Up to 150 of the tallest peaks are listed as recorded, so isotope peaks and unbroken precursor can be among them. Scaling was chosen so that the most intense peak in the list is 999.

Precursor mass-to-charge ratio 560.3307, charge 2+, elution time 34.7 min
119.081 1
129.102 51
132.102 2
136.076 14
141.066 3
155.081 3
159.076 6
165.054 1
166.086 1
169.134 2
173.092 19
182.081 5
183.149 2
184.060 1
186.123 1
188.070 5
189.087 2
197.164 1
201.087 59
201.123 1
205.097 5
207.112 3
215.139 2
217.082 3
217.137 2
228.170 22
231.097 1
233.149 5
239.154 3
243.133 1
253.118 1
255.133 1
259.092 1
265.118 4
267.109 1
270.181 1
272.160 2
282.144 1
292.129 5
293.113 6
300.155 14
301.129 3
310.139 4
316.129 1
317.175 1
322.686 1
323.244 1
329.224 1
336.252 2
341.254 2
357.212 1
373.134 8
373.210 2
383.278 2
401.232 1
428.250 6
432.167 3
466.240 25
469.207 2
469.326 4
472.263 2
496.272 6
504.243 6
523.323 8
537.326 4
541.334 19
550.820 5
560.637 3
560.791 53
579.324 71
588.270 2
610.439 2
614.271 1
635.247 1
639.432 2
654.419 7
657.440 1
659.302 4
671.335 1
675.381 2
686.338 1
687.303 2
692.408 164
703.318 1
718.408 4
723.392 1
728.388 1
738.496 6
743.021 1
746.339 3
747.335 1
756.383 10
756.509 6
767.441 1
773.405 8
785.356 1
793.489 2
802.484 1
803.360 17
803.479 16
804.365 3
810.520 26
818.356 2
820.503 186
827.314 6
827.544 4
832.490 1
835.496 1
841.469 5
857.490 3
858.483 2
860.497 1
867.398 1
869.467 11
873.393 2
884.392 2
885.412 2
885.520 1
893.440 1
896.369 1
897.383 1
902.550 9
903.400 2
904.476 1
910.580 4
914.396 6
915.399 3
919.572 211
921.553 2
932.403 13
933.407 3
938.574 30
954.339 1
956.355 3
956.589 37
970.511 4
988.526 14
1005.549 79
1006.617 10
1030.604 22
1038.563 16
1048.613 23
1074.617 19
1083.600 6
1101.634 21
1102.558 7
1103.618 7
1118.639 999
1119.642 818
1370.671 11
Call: AEVKLLRQY
Confidence: near certain
Also possible: none found
Calculated monoisotopic mass: 1118.6448 Da
Intensity explained: 29%
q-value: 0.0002
Protein match: Formin-like protein 3 (FMNL3, Q8IVF7)
Location: 689-697
Organism: Homo sapiens
Precursor neutral mass: 1118.647 Da
Residues the ladder does not order: none
Ion assignments: 919.572 -> y7, 820.503 -> y6, 692.408 -> y5, 579.324 -> y4, 201.087 -> b2, 938.574 -> b8, 810.520 -> b7, 466.240 -> y3, 1048.613 -> y8, 228.170 -> internal-VK, 1030.604 -> y8-18, 173.092 -> a2, 541.334 -> b5, 803.479 -> y6-17, 300.155 -> b3, 136.076 -> imm Y, 902.550 -> y7-17, 523.323 -> b5-18, 654.419 -> b6, 293.113 -> y2-17, 428.250 -> b4, 182.081 -> y1, 292.129 -> y2-18, 310.139 -> y2, 910.580 -> a8, 675.381 -> y5-17, 341.254 -> internal-VKL, 272.160 -> a3, 921.553 -> b8-17, 383.278 -> internal-LLR, 793.489 -> b7-17, 282.144 -> b3-18, 357.212 -> internal-EVK

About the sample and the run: Sample: Homo sapiens. The study asks whether proteasome-catalyzed peptide cis-splicing generates HLA class I-bound HIV-1 epitopes on infected cells. HLA-I peptides were immunoprecipitated from HIV-1-infected and uninfected human cell lines (C8166 T cells and CD4.221 single HLA allele transfectants) and sequenced de novo by LC-MS/MS to find spliced viral peptides. Experimental condition: strain: C8166; material: T cell line cells; treatment: uninfected; extract: HLA class I-bound peptides (W6/32 immunoprecipitation). Peptides analyzed as is, no protease digest. Recorded on Orbitrap Fusion Lumos.